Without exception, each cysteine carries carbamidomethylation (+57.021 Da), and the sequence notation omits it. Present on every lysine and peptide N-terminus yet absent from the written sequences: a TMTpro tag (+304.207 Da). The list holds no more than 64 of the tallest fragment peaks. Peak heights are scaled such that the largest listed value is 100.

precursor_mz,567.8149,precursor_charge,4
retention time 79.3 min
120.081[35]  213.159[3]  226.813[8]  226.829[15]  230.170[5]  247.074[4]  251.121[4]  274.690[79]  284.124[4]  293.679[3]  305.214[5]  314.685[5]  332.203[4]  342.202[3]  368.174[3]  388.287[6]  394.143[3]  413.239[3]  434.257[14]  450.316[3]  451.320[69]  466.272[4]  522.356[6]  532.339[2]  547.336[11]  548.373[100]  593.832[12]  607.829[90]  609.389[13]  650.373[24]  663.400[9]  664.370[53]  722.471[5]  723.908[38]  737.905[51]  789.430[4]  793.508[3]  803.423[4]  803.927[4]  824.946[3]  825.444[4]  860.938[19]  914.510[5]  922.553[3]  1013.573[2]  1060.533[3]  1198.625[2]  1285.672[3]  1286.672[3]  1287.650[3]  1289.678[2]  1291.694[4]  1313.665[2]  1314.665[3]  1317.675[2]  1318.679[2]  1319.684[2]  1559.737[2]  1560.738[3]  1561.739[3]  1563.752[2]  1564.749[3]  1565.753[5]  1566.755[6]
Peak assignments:
120.081 → F immonium
247.074 → int MD
274.690 → y(2)++
284.124 → int PGQ(deam)
305.214 → cleaved tag
332.203 → y(3)++
394.143 → int FMD
434.257 → b(1)
451.320 → y(1)
466.272 → b(5)++
547.336 → b(2)
548.373 → y(2)
607.829 → b(8)++
663.400 → y(3)
664.370 → b(9)++
737.905 → b(10)++
803.423 → b(11)++
803.927 → y(11)-H2O++
860.938 → b(12)++
914.510 → b(5)-NH3
Peptide call: EIPMRPGQ(deam)LFMDPK (probable)
Modifications: deamidation on Q8
Monoisotopic mass: 2267.2303 Da
Precursor mass error: +0.1 ppm
Matched intensity: 71%
Backbone bonds with an ion: 9 of 13
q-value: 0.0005
Measured neutral mass: 2267.230 Da
Order not fixed by the main ion series: P3-R5, P6-Q8

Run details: The peptides come from proteins digested with trypsin. MS instrument: Orbitrap Fusion Lumos.